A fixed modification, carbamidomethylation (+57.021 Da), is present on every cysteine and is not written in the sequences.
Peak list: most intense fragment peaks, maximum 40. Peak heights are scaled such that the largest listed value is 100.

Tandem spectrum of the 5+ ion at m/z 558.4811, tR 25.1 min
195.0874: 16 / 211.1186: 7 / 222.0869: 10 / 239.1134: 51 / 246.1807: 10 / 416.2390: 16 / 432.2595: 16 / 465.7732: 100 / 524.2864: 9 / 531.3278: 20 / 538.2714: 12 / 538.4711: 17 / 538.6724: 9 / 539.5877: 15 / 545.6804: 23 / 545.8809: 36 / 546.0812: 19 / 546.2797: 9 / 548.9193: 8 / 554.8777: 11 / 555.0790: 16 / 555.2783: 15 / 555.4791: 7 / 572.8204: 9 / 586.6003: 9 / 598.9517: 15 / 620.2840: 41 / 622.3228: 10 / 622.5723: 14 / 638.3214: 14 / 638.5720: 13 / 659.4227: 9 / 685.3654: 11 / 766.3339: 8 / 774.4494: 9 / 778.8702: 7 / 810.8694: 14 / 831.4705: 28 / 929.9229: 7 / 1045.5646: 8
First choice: THM(+15.99)SSCRVDKPSEIVDVGDKVWVK (prob. 99%)
Mods: oxidation on M3
Calculated monoisotopic mass: 2787.3684 Da
Matched intensity: 80%
Protein match: Zinc finger CCHC domain-containing protein 17 (ZCCHC17, Q9NP64)
Precursor neutral mass: 2787.369 Da
Annotated peaks:
211.1186,a2
239.1134,b2
246.1807,y2
416.2390,y7²⁺
432.2595,y3
465.7732,y8²⁺
524.2864,y14³⁺
531.3278,y4
538.2714,y23⁵⁺
538.4711,y23⁵⁺ M+1
538.6724,y23⁵⁺ M+2
545.6804,p-CH4SO⁵⁺
545.8809,p-CH4SO⁵⁺ M+1
546.0812,p-CH4SO⁵⁺ M+2
546.2797,p-CH4SO⁵⁺ M+3
548.9193,b14³⁺
554.8777,p-H2O⁵⁺
555.0790,p-NH3⁵⁺
555.2783,p-NH3⁵⁺ M+1
555.4791,p-NH3⁵⁺ M+2
572.8204,y10²⁺
620.2840,b16³⁺
659.4227,y5
685.3654,y12-NH3²⁺
766.3339,b13²⁺
774.4494,y6
831.4705,y7
929.9229,b16²⁺
1045.5646,y9

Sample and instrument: Species: Homo sapiens. The sample: strain: HEK293T; material: cells. enzyme=trypsin. Tandem mass spectra were obtained by HCD.